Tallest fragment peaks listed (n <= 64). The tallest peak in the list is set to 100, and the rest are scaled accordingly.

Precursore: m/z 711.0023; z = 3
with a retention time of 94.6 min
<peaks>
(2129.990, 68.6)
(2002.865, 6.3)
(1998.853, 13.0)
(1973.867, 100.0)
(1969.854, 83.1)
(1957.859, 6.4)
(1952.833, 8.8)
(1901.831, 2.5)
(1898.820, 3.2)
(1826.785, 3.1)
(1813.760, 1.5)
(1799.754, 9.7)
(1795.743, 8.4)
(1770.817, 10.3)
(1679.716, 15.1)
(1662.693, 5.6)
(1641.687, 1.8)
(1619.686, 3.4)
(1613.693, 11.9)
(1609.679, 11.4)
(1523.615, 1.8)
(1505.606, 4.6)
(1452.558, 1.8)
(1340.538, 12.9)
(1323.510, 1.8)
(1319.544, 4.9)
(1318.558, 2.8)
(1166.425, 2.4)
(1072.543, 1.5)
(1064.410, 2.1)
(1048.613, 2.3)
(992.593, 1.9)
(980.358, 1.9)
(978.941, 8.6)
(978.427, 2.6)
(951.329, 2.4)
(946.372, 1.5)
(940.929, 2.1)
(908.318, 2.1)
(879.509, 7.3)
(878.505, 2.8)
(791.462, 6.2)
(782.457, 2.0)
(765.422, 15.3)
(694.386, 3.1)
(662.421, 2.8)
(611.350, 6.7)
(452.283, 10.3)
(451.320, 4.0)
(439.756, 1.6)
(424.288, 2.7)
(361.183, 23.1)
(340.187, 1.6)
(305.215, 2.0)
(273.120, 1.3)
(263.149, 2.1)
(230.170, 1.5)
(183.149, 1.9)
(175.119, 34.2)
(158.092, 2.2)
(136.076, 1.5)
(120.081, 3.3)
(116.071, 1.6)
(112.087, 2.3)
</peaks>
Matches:
- (+304.21)-FPLEMQIYC(+57.02)FDADR with a sodium ion in place of a proton (+21.982 Da); the site is not settled, probability 90%
Protein's organism: Rattus norvegicus
Peak labels: 112.087 imm(R-NH3), 120.081 imm(F), 136.076 imm(Y), 158.092 y1-NH3, 175.119 y1, 273.120 y2-NH3, 305.215 whole tag, 361.183 y3, 424.288 a1, 452.283 b1, 662.421 b3, 946.372 y7, 1072.543 b6, 1318.558 y10, 1452.558 y11-NH3, 1662.693 y13-NH3, 1679.716 y13, 1770.817 b11

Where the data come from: Sample organism: Rattus norvegicus. The sample: material: hippocampus; time: aged (70 weeks old at start); tmt mix: ethanol gavage and water gavage rats; fraction: 6. Enzyme used for proteolysis: trypsin. Tandem mass spectra were obtained on Q Exactive HF.